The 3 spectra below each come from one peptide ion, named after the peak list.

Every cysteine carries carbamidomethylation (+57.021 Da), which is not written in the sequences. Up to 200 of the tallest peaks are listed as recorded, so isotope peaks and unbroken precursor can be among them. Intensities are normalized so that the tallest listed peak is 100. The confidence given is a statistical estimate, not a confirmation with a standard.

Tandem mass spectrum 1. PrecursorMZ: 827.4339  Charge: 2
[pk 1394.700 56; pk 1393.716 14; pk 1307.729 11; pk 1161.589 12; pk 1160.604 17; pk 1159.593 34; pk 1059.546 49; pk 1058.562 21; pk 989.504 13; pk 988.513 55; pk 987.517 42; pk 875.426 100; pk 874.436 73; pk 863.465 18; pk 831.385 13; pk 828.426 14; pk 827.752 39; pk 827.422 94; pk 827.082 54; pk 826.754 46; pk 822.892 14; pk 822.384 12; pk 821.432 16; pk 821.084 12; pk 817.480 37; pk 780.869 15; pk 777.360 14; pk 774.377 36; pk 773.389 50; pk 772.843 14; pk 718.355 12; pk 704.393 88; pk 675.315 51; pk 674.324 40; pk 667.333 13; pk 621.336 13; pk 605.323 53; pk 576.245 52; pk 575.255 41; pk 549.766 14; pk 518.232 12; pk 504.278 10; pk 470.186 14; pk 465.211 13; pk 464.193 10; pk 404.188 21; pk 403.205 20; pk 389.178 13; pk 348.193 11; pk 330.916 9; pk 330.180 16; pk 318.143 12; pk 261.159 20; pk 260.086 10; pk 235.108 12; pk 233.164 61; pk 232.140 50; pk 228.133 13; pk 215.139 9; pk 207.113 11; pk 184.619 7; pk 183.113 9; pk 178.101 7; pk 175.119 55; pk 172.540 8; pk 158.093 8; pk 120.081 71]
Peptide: IFSFTALTVVGDGNGR, probability 99%
Identified fragments: 120.081 immonium F, 158.093 y1-NH3, 175.119 y1, 207.113 int. FS-CO, 215.139 int. LT, 232.140 y2, 233.164 a2, 235.108 int. FS, 261.159 b2, 330.180 b3-H2O, 348.193 b3, 403.205 y4, 518.232 y5, 575.255 y6, 667.333 b6, 674.324 y7, 773.389 y8, 863.465 b8-H2O, 874.436 y9, 987.517 y10, 1058.562 y11, 1159.593 y12, 1160.604 y12 iso1, 1393.716 y14

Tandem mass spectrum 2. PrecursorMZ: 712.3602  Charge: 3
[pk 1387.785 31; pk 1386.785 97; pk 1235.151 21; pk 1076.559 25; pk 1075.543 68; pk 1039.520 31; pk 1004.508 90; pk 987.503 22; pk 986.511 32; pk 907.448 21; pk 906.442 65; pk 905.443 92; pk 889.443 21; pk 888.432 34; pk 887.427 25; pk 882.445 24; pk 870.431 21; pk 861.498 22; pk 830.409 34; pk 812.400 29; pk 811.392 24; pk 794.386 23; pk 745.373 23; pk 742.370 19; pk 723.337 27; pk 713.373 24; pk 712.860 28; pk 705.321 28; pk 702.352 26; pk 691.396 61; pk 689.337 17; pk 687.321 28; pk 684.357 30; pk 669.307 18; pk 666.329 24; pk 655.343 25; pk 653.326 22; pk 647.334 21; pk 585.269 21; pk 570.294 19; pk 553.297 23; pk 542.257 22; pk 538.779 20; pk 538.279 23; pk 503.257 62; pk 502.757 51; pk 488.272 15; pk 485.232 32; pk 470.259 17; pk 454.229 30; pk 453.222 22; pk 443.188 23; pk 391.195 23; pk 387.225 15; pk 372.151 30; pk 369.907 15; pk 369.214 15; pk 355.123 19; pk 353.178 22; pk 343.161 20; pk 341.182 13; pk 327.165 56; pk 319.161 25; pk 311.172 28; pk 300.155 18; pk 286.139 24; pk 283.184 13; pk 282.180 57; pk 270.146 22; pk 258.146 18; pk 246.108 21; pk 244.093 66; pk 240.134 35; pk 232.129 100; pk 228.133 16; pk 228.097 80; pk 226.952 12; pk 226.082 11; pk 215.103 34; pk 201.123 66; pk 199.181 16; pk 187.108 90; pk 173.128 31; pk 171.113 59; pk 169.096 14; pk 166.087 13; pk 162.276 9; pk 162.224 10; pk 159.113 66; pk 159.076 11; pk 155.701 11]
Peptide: VSISTTMGAGVAVDQAGLSASVN, probability 90%
Identified fragments: 159.113 a2, 169.096 b2-H2O, 187.108 b2, 215.103 y2-NH3, 228.097 int. SAS-H2O, 228.133 int. AGV, 232.129 y2, 240.134 int. GLS-H2O, 246.108 int. SAS, 258.146 int. GLS, 282.180 b3-H2O, 283.184 b3-H2O iso1, 286.139 int. AVD, 319.161 y3, 343.161 int. VDQ, 369.214 b4-H2O, 372.151 int. DQAG, 387.225 b4, 470.259 b5-H2O, 488.272 b5, 647.334 y7, 702.352 b7-H2O, 830.409 b9-H2O, 887.427 b10-H2O, 905.443 b10, 906.442 b10 iso1, 907.448 b10 iso2, 1004.508 b11, 1075.543 b12

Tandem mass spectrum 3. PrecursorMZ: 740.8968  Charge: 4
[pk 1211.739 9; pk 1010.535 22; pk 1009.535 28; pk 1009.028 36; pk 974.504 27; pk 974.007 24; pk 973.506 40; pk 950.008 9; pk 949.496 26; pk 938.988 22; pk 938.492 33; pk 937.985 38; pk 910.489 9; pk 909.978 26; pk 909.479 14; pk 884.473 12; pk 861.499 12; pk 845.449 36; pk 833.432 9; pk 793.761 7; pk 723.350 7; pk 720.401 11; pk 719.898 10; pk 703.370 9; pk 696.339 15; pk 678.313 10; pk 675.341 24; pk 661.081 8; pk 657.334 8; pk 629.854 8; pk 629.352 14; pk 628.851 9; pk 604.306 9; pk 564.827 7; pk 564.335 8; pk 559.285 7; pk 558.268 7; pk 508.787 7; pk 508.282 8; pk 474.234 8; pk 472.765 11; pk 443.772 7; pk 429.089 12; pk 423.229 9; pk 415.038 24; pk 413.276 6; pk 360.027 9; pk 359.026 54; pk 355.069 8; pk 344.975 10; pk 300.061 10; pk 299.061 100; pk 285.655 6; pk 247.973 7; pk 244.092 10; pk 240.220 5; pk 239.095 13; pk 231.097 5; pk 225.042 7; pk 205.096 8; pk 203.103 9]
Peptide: FGVSAAAAVAVAAGPVEAAEEKTEFDVILK, probability 90%
Identified fragments: 205.096 b2, 604.306 b7, 657.334 b8-H2O, 675.341 b8, 845.449 b10, 909.479 y16^2, 909.978 y16^2 iso1, 937.985 y17^2, 938.492 y17^2 iso1, 938.988 y17^2 iso2, 973.506 y18^2, 974.007 y18^2 iso1, 974.504 y18^2 iso2, 1009.028 y19^2, 1009.535 y19^2 iso1

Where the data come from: Protease used: trypsin. Spectra were acquired by HCD fragmentation.